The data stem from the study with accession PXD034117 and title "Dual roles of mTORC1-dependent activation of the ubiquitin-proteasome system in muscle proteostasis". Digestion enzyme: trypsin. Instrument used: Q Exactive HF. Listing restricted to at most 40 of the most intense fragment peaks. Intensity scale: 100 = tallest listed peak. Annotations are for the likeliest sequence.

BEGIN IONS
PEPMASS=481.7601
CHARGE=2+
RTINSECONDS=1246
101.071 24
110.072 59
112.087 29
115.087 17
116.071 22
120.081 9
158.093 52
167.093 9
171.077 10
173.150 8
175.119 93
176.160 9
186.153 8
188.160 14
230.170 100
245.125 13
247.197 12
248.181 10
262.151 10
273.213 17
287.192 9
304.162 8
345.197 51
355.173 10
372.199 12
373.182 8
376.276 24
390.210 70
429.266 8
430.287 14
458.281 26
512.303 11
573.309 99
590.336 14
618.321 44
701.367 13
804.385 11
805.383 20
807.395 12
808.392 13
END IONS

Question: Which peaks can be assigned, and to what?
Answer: 112.09 immonium R-NH3, 158.09 y1-NH3, 175.12 y1, 230.17 intact tag, 245.13 y2-NH3, 262.15 y2, 345.20 b1, 372.20 y4-H2O, 373.18 y4-NH3, 390.21 y4, 430.29 a2, 458.28 b2, 573.31 b3, 618.32 y6, 701.37 b5

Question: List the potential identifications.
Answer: (tmt)-DLDGASR (confident, 98%)

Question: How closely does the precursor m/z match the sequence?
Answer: Compared with the calculated m/z (481.7589), the error amounts to +2.6 ppm.

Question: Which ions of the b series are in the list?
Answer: b1, b2, b3 and b5.

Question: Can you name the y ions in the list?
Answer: y1, y2, y4 and y6.

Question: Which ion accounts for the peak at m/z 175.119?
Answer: You are looking at y1 at m/z 175.119, which corresponds to the last residue (R), charge 1+.